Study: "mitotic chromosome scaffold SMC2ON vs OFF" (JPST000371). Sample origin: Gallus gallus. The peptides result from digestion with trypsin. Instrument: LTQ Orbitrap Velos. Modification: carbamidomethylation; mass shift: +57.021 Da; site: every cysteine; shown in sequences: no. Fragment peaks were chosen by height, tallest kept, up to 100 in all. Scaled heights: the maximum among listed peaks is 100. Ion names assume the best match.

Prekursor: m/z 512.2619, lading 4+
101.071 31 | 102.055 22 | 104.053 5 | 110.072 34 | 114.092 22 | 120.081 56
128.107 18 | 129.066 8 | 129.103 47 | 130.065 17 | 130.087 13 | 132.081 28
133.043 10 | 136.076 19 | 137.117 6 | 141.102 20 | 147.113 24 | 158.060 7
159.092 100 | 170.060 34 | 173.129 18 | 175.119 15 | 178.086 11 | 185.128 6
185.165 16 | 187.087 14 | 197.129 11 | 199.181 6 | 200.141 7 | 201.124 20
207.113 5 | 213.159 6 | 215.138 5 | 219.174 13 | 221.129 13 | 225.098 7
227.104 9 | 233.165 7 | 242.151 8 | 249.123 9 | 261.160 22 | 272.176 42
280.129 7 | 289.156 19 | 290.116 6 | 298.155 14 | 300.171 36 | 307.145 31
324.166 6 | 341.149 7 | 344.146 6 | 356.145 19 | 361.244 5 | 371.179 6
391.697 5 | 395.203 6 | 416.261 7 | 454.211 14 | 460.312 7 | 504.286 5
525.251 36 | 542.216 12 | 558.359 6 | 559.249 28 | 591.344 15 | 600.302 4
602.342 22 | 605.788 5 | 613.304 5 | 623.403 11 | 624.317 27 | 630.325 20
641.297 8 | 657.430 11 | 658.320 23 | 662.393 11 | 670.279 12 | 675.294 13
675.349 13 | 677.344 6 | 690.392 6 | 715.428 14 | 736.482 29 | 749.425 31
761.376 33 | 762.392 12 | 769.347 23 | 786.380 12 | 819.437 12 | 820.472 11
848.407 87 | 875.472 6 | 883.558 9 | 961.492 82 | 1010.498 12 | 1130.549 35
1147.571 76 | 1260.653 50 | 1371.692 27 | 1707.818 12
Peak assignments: 101.07 -> imm(Q); 102.06 -> imm(E); 110.07 -> imm(H); 120.08 -> imm(F); 129.10 -> y(1)-H2O; 130.09 -> y(1)-NH3; 133.04 -> imm(C(cam)); 147.11 -> y(1); 159.09 -> imm(W); 173.13 -> internal LS-CO; 201.12 -> internal LS; 225.10 -> internal SH; 242.15 -> internal QL; 272.18 -> internal LW-CO; 280.13 -> b(4)²⁺; 290.12 -> y(2)-NH3; 298.16 -> b(2)-NH3; 300.17 -> internal LW; 307.15 -> y(2); 324.17 -> internal SHV; 344.15 -> internal EDV; 395.20 -> internal SHVA; 454.21 -> y(3); 525.25 -> y(4); 559.25 -> b(4); 624.32 -> y(5); 630.33 -> a(5); 641.30 -> b(5)-NH3; 658.32 -> b(5); 761.38 -> y(6); 769.35 -> b(6)-NH3; 786.38 -> b(6); 848.41 -> y(7); 961.49 -> y(8); 1130.55 -> y(9)-NH3; 1147.57 -> y(9); 1260.65 -> y(10); 1371.69 -> y(11)-NH3
Call: WKEDVQLWLSHVAFCK 99%
Elemental formula: C96H140N24O24S | Monoisotopic mass: 2045.0193 Da | Error: -0.4 ppm | Intensity explained: 60% | Neutral mass: 2045.018 Da | Residues whose order the peaks leave open: W1-D4